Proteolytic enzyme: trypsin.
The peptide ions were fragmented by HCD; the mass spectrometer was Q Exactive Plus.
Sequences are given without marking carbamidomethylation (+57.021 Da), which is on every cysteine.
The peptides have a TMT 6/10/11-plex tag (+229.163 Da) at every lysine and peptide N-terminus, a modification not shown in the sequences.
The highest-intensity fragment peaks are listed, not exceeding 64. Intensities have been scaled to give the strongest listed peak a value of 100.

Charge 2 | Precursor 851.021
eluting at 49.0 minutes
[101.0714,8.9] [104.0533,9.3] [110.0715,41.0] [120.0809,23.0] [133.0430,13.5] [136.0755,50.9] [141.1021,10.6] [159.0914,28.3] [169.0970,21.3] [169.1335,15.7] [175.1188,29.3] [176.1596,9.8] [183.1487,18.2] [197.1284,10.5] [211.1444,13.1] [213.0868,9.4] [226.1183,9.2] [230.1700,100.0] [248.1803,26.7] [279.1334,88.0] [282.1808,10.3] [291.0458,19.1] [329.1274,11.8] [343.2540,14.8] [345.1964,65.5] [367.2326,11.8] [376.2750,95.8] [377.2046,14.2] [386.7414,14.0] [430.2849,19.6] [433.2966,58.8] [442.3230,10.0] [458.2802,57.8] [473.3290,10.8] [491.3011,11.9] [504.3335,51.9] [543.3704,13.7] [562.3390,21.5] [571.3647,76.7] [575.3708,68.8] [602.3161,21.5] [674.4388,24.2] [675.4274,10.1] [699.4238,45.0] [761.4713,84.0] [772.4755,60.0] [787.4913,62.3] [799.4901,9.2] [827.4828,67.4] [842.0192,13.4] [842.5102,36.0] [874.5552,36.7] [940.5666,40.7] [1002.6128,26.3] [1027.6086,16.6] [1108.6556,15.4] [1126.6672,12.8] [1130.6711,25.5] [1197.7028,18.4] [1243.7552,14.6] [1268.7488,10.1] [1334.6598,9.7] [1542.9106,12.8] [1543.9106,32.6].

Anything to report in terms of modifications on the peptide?
No, there is none to report.

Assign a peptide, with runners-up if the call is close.
DLLQQISVAAGK
ID confidence: near certain, 99%

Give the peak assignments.
230.1700 → cleaved tag
376.2750 → y1
761.4713 → y6
571.3647 → b3
575.3708 → y4
827.4828 → b5
345.1964 → b1
433.2966 → y2
458.2802 → b2
504.3335 → y3
699.4238 → b4
940.5666 → b6
874.5552 → y7
842.5102 → parent-NH3^2
1002.6128 → y8
1130.6711 → y9
674.4388 → y5
430.2849 → a2
1197.7028 → b9
1108.6556 → b8-H2O
1243.7552 → y10
543.3704 → a3
842.0192 → parent-H2O^2
1126.6672 → b8
1268.7488 → b10
799.4901 → a5
101.0714 → immonium Q

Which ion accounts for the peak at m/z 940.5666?
Assignment for m/z 940.5666: b6, i.e. the first 6 residues (DLLQQI), charge 1+.